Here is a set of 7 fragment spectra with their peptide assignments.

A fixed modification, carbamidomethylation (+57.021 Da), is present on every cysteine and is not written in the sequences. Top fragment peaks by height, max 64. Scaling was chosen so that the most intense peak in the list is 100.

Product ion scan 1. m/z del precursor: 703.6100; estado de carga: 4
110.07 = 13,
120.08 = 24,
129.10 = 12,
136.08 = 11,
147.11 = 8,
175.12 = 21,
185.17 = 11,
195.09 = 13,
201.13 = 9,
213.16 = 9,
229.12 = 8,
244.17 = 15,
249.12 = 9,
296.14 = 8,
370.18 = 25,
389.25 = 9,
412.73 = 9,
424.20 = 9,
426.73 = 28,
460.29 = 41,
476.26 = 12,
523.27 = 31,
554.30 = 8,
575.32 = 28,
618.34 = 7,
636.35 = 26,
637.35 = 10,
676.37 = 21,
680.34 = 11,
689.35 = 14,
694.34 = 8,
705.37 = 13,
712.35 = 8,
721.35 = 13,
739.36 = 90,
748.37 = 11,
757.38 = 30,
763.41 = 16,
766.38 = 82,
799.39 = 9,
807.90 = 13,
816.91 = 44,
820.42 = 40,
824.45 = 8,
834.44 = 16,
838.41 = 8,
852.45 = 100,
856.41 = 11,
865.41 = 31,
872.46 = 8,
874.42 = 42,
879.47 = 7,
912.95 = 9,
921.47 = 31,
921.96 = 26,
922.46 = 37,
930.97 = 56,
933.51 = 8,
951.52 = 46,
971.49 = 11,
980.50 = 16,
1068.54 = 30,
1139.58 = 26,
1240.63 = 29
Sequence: HTGAVLCLVLDTPGHTAFTGSTDATIR (confidence 0.90)
Mods: only the fixed ones
Calculated monoisotopic mass: 2810.4021 Da
Stretches of unproven order: H1-G3, A4-C7, P13-G14, G20-S21, T25-I26
Peak annotations: 110.07 (imm. H) | 120.08 (imm. F) | 175.12 (y1) | 185.17 (int(VL-CO)) | 195.09 (int(GH)) | 201.13 (int(LD-CO)) | 213.16 (int(VL)) | 229.12 (int(LD)) | 249.12 (int(FT)) | 296.14 (b3) | 370.18 (b7(2+)) | 389.25 (y3) | 426.73 (b8(2+)) | 460.29 (y4) | 476.26 (b9(2+)) | 575.32 (y5) | 676.37 (y6) | 680.34 (y13-H2O(2+)) | 689.35 (y13(2+)) | 721.35 (b7-H2O) | 739.36 (b7) | 757.38 (y15-H2O(2+)) | 766.38 (y15(2+)) | 807.90 (y16-H2O(2+)) | 816.91 (y16(2+)) | 820.42 (y8) | 824.45 (a8) | 834.44 (b8-H2O) | 852.45 (b8) | 865.41 (y17-H2O(2+)) | 872.46 (b17(2+)) | 874.42 (y17(2+)) | 921.47 (y9) | 921.96 (y18-H2O(2+)) | 922.46 (y18-H2O(2+) M+1) | 930.97 (y18(2+)) | 933.51 (b9-H2O) | 951.52 (b9) | 971.49 (y19-H2O(2+)) | 980.50 (y19(2+)) | 1068.54 (y10) | 1139.58 (y11) | 1240.63 (y12)

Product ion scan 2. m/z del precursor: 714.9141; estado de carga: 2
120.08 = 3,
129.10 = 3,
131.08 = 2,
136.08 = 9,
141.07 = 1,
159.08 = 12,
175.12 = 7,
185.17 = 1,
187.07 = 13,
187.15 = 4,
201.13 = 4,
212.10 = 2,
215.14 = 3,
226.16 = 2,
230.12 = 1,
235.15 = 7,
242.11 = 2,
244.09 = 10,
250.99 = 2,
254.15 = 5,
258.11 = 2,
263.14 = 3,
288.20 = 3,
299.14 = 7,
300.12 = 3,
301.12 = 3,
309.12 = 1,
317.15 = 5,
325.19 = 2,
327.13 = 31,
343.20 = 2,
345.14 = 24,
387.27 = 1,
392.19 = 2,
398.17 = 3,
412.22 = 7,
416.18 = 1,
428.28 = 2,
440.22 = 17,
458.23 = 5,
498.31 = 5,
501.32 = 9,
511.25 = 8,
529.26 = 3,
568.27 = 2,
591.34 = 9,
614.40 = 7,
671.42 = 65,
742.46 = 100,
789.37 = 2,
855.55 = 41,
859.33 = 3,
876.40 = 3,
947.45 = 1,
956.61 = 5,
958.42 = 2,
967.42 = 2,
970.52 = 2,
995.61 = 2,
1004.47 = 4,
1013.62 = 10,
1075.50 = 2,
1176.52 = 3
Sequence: TKDAGTIAGLNVLR (confidence 0.95)
Mods: none
Calculated monoisotopic mass: 1427.8096 Da
Stretches of unproven order: T1-A4, G5-T6
Peak annotations: 131.08 (int(GT-CO)) | 141.07 (int(GT-H2O)) | 159.08 (int(GT)) | 175.12 (y1) | 187.07 (int(DA)) | 187.15 (int(TI-CO)) | 212.10 (int(AGT-H2O)) | 215.14 (int(TI)) | 230.12 (int(AGT)) | 244.09 (int(DAG)) | 288.20 (y2) | 343.20 (int(AGTI)) | 345.14 (int(DAGT)) | 387.27 (y3) | 428.28 (y8(2+)) | 498.31 (y10-H2O(2+)) | 501.32 (y4) | 591.34 (y12-H2O(2+)) | 614.40 (y5) | 671.42 (y6) | 742.46 (y7) | 855.55 (y8) | 995.61 (y10-H2O) | 1013.62 (y10)

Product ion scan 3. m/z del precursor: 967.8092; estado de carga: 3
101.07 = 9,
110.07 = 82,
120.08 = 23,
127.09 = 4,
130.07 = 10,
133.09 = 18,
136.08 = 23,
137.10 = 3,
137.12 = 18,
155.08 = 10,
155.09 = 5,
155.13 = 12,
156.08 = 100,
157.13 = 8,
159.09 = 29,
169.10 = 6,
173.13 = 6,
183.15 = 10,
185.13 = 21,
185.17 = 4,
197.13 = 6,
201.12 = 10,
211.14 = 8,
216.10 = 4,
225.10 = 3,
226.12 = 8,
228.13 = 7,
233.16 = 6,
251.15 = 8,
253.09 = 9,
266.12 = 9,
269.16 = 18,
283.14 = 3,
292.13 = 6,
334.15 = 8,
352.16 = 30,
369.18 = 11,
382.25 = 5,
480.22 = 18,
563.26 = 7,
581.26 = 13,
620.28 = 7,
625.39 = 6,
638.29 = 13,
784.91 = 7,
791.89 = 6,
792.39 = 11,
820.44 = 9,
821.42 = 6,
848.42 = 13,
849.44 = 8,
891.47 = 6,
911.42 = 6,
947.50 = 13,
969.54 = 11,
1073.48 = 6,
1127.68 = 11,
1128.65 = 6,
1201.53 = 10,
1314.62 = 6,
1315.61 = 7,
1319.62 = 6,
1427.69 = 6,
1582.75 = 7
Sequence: VDHQTGPIVWGEPGTNGQHAFYQLIH (confidence 0.90)
Mods: none
Calculated monoisotopic mass: 2900.3994 Da
Stretches of unproven order: V1-H3, P7-I8, W10-E12, P13-H19, F21-Q23
Peak annotations: 101.07 (imm. Q) | 110.07 (imm. H) | 120.08 (imm. F) | 127.09 (int(GP-CO)) | 136.08 (imm. Y) | 155.08 (int(GP)) | 156.08 (y1) | 159.09 (imm. W) | 183.15 (int(PI-CO)) | 211.14 (int(PI)) | 216.10 (int(TN)) | 225.10 (int(DH-CO)) | 251.15 (y2-H2O) | 253.09 (int(DH)) | 266.12 (int(HQ)) | 269.16 (y2) | 292.13 (int(YQ)) | 334.15 (b3-H2O) | 352.16 (b3) | 382.25 (y3) | 480.22 (b4) | 563.26 (b5-H2O) | 581.26 (b5) | 620.28 (b6-H2O) | 638.29 (b6) | 791.89 (y14(2+)) | 792.39 (y14(2+) M+1) | 820.44 (y6) | 848.42 (b8) | 891.47 (y7) | 947.50 (b9) | 1319.62 (b12) | 1582.75 (y14)

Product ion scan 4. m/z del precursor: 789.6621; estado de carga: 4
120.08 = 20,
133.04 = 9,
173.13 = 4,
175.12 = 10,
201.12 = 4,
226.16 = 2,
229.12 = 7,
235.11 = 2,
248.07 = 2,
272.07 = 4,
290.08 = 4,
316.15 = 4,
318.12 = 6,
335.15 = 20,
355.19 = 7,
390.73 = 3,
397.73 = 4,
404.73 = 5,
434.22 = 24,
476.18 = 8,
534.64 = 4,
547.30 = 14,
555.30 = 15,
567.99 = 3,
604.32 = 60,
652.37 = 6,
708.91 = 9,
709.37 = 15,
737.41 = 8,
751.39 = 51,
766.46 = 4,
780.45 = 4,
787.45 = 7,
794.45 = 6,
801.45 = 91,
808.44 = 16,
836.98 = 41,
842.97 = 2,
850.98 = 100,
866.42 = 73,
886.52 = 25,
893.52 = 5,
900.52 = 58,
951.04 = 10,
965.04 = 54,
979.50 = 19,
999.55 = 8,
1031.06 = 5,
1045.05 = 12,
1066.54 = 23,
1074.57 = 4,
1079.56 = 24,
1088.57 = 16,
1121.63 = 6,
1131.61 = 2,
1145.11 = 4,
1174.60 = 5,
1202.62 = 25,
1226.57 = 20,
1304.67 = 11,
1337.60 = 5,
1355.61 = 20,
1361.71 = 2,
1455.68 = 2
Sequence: RAQAQPGVPLRELGQVVECSLDFGLVCR at M+1 (confidence 0.90)
Mods: only the fixed ones
Calculated monoisotopic mass: 3153.6176 Da
Stretches of unproven order: R1-Q5, P6-G7, P9-E12
Peak annotations: 120.08 (imm. F) | 133.04 (imm. C(cam)) | 173.13 (int(SL-CO)) | 175.12 (y1) | 201.12 (int(SL)) | 229.12 (int(VE)) | 248.07 (int(CS)) | 272.07 (int(EC-H2O)) | 290.08 (int(EC)) | 316.15 (int(SLD)) | 318.12 (y2-NH3) | 335.15 (y2) | 355.19 (b7(2+)) | 404.73 (b8(2+)) | 434.22 (y3) | 476.18 (int(VECS)) | 534.64 (b15(3+)) | 547.30 (y4) | 555.30 (b5) | 604.32 (y5) | 652.37 (b12(2+)) | 708.91 (b13(2+)) | 709.37 (b7) | 737.41 (b14(2+)) | 751.39 (y6) | 780.45 (a8) | 801.45 (b15(2+)) | 808.44 (b8) | 850.98 (b16(2+)) | 866.42 (y7) | 900.52 (b17(2+)) | 965.04 (b18(2+)) | 979.50 (y8) | 1045.05 (b19(2+)) | 1066.54 (y9) | 1079.56 (b20-H2O(2+)) | 1088.57 (b20(2+)) | 1145.11 (b21(2+)) | 1202.62 (b22(2+)) | 1226.57 (y10) | 1304.67 (b24(2+)) | 1337.60 (y11-H2O) | 1355.61 (y11)

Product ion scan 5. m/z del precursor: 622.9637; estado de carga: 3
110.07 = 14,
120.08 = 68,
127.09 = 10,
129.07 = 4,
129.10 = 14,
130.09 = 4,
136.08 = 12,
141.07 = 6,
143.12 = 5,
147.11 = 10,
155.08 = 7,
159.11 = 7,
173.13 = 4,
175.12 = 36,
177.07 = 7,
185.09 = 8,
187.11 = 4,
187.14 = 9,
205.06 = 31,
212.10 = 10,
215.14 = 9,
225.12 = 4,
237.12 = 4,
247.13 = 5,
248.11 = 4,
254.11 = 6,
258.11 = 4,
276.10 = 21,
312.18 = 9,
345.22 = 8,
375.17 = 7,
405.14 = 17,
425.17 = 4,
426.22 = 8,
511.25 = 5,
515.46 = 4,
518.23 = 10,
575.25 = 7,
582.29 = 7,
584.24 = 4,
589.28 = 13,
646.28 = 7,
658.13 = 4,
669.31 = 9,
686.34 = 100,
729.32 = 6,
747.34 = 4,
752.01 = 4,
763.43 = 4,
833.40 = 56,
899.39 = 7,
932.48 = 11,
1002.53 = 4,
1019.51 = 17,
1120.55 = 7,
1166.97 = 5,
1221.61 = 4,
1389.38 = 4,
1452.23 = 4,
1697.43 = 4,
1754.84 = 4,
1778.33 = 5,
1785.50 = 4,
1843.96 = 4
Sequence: M[Oxidation]GAEIGATTSVFPYNHR (confidence 0.99)
Mods: oxidation on M1
Calculated monoisotopic mass: 1865.8730 Da
Stretches of unproven order: M1-G2
Peak annotations: 110.07 (imm. H) | 120.08 (imm. F) | 129.07 (int(GA)) | 136.08 (imm. Y) | 141.07 (b2-CH4SO) | 159.11 (int(SV-CO)) | 175.12 (y1) | 177.07 (a2) | 187.11 (int(SV)) | 205.06 (b2) | 212.10 (b3-CH4SO) | 248.11 (a3) | 258.11 (int(GAE)) | 276.10 (b3) | 312.18 (y2) | 375.17 (int(PYN)) | 405.14 (b4) | 426.22 (y3) | 511.25 (b6-CH4SO) | 518.23 (b5) | 575.25 (b6) | 582.29 (b7-CH4SO) | 589.28 (y4) | 646.28 (b7) | 669.31 (y5-NH3) | 686.34 (y5) | 729.32 (b8-H2O) | 747.34 (b8) | 833.40 (y6) | 932.48 (y7) | 1019.51 (y8) | 1120.55 (y9) | 1221.61 (y10)

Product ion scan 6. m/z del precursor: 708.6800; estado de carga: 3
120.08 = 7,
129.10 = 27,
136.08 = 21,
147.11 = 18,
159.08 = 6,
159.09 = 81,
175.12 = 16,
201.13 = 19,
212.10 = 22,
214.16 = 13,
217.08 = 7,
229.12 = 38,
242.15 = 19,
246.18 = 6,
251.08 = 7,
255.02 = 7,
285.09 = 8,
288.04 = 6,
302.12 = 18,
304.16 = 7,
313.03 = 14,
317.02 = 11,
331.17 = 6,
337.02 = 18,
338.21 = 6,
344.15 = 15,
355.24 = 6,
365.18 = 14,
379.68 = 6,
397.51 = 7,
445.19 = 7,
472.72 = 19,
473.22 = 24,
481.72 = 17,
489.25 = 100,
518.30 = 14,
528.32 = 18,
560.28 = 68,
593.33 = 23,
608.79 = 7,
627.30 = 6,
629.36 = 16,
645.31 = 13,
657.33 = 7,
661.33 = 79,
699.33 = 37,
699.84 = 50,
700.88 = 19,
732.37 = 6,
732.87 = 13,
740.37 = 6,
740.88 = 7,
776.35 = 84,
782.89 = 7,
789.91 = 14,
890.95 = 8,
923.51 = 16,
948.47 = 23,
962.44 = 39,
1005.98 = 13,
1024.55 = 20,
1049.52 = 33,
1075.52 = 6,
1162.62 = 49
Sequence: LDDTTVKFEIWDTAGQER (confidence 0.90)
Mods: none
Calculated monoisotopic mass: 2123.0171 Da
Stretches of unproven order: K7-E9, G15-Q16
Peak annotations: 120.08 (imm. F) | 159.09 (imm. W) | 175.12 (y1) | 201.13 (a2) | 217.08 (int(DT)) | 229.12 (b2) | 302.12 (int(WD)) | 304.16 (y2) | 331.17 (y6(2+)) | 344.15 (b3) | 379.68 (y7-H2O(2+)) | 445.19 (b4) | 472.72 (y8-H2O(2+)) | 473.22 (y8-NH3(2+)) | 481.72 (y8(2+)) | 489.25 (y4) | 518.30 (int(KFEI)) | 560.28 (y5) | 627.30 (b6-H2O) | 645.31 (b6) | 661.33 (y6) | 732.37 (b12(2+)) | 740.37 (y12(2+)) | 740.88 (y12(2+) M+1) | 776.35 (y7) | 782.89 (b13(2+)) | 789.91 (y13(2+)) | 890.95 (y15(2+)) | 948.47 (y16(2+)) | 962.44 (y8) | 1005.98 (y17(2+)) | 1049.52 (b9) | 1075.52 (y9) | 1162.62 (b10)

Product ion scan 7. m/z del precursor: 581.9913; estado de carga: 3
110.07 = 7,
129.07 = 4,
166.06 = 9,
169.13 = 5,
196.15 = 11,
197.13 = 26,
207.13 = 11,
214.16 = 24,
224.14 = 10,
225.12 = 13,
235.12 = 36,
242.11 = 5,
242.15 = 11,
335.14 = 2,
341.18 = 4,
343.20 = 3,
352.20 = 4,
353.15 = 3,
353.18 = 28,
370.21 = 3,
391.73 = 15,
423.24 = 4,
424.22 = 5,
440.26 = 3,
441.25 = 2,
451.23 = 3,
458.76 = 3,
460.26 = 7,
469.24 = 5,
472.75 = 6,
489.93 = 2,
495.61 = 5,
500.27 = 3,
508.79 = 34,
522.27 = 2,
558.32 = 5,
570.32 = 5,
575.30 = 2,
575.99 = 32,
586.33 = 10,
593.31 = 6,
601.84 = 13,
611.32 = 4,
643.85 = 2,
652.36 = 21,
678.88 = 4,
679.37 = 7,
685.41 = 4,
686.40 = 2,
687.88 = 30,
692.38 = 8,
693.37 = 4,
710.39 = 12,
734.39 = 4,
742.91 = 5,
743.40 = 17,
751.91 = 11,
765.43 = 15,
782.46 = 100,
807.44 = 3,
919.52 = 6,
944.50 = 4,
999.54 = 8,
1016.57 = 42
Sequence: QLQATSVPHPVSRPLN (confidence 0.99)
Mods: none
Calculated monoisotopic mass: 1742.9428 Da
Stretches of unproven order: Q1-L2, S12-R13, P14-N16
Peak annotations: 110.07 (imm. H) | 169.13 (int(VP-CO)) | 197.13 (int(VP)) | 207.13 (int(PH-CO)) | 214.16 (a2) | 224.14 (b2-H2O) | 225.12 (b2-NH3) | 235.12 (int(PH)) | 242.15 (b2) | 343.20 (y3) | 352.20 (b3-H2O) | 353.18 (b3-NH3) | 370.21 (b3) | 391.73 (y7(2+)) | 423.24 (b4-H2O) | 424.22 (b4-NH3) | 440.26 (int(PVSR)) | 441.25 (b4) | 460.26 (y8(2+)) | 472.75 (b9-H2O(2+)) | 500.27 (y9-NH3(2+)) | 508.79 (y9(2+)) | 558.32 (y10(2+)) | 575.99 (p-H2O(3+)) | 586.33 (y5) | 601.84 (y11(2+)) | 611.32 (b6-H2O) | 643.85 (y12-NH3(2+)) | 652.36 (y12(2+)) | 678.88 (y13-H2O(2+)) | 679.37 (y13-NH3(2+)) | 685.41 (y6) | 687.88 (y13(2+)) | 692.38 (b13-H2O(2+)) | 710.39 (b7-H2O) | 742.91 (y14-H2O(2+)) | 743.40 (y14-NH3(2+)) | 751.91 (y14(2+)) | 765.43 (y7-NH3) | 782.46 (y7) | 807.44 (b8-H2O) | 919.52 (y8) | 944.50 (b9-H2O) | 999.54 (y9-NH3) | 1016.57 (y9)

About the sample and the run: The sample is from Homo sapiens. Fragmentation used: HCD.